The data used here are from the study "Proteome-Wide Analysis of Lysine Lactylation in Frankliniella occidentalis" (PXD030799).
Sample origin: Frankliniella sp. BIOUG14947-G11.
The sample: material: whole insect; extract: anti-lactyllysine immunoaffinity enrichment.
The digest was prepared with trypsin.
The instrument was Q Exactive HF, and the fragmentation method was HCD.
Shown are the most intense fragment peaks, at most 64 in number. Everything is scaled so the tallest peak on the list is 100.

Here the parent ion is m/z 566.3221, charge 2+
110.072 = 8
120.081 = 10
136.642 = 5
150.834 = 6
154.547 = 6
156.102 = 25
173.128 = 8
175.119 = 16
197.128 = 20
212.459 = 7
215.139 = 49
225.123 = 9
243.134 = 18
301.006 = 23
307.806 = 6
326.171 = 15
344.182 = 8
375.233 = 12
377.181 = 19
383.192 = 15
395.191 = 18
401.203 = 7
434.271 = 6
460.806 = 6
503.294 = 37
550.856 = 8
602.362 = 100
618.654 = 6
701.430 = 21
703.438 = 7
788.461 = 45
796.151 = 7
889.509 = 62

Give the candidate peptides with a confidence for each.
ELTSVVQK(+72.02)R (90%)

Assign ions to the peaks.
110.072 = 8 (unknown)
120.081 = 10 (unknown)
136.642 = 5 (unknown)
150.834 = 6 (unknown)
154.547 = 6 (unknown)
156.102 = 25 (unknown)
173.128 = 8 (unknown)
175.119 = 16 (y1)
197.128 = 20 (unknown)
212.459 = 7 (unknown)
215.139 = 49 (a2)
225.123 = 9 (b2-H2O)
243.134 = 18 (b2)
301.006 = 23 (unknown)
307.806 = 6 (unknown)
326.171 = 15 (b3-H2O)
344.182 = 8 (b3)
375.233 = 12 (y2)
377.181 = 19 (unknown)
383.192 = 15 (unknown)
395.191 = 18 (unknown)
401.203 = 7 (unknown)
434.271 = 6 (unknown)
460.806 = 6 (unknown)
503.294 = 37 (y3)
550.856 = 8 (unknown)
602.362 = 100 (y4)
618.654 = 6 (unknown)
701.430 = 21 (y5)
703.438 = 7 (unknown)
788.461 = 45 (y6)
796.151 = 7 (unknown)
889.509 = 62 (y7)

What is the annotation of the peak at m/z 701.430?
Peak at m/z 701.430, assigned y5: the last 5 residues (VVQKR), charge 1+.

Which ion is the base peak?
The signal at m/z 602.362 corresponds to y4, namely the last 4 residues (VQKR), charge 1+.

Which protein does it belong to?
40S ribosomal protein S3 (LOC113203226, A0A6J1RXT0, Frankliniella occidentalis), residues 68 to 76 (other genes whose proteins hold it: 1).